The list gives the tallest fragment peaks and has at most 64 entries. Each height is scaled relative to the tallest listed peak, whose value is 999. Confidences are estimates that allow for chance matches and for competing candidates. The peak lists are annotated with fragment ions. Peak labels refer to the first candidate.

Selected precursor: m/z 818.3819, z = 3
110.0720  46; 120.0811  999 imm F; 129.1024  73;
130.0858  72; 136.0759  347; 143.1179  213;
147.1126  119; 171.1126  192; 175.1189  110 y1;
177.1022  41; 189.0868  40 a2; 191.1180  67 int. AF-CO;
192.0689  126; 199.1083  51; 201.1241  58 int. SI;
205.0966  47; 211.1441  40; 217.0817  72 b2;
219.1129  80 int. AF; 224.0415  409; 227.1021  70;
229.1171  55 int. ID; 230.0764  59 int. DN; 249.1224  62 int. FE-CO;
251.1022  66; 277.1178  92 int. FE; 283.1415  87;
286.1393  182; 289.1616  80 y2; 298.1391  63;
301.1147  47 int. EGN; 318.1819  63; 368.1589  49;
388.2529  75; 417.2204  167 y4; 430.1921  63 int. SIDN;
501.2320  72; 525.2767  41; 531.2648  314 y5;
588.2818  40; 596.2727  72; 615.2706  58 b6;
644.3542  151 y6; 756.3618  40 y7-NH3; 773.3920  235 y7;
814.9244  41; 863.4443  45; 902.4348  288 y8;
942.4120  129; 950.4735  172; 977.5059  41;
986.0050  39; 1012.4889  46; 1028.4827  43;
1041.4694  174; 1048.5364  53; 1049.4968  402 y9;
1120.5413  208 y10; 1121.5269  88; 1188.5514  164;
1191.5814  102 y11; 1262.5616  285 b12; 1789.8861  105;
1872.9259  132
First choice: SEGNNLFSIDNAAAFEELNGANR
ID confidence: near certain, 98%
Mods: none
Chemical formula: C103H157N31O39
Monoisotopic mass: 2452.1255 Da
Precursor mass error: -0.7 ppm
Intensity explained: 51%
Backbone bonds with an ion: 12 of 22
From protein: Flagellar hook-basal body complex protein FlhP (flhP, P39753)
Position in protein: 195-217
Species: Bacillus subtilis
Measured neutral mass: 2452.124 Da
Residues the ladder does not order: S1-E2, G3-L6, F7-A12, G20-A21

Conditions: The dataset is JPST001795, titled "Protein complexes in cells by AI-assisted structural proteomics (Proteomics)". organism=Bacillus subtilis subsp. subtilis str. 168. Cells lysed with lysozyme and sonication, proteins precipitated with chloroform/methanol, reduced, alkylated with acrylamide and digested with LysC/trypsin, then cleaned on C18 StageTips; 90 min reversed-phase nanoLC on a Q Exactive HF with HCD. Sample details: strain: 168. Peptides were produced with trypsin as the protease.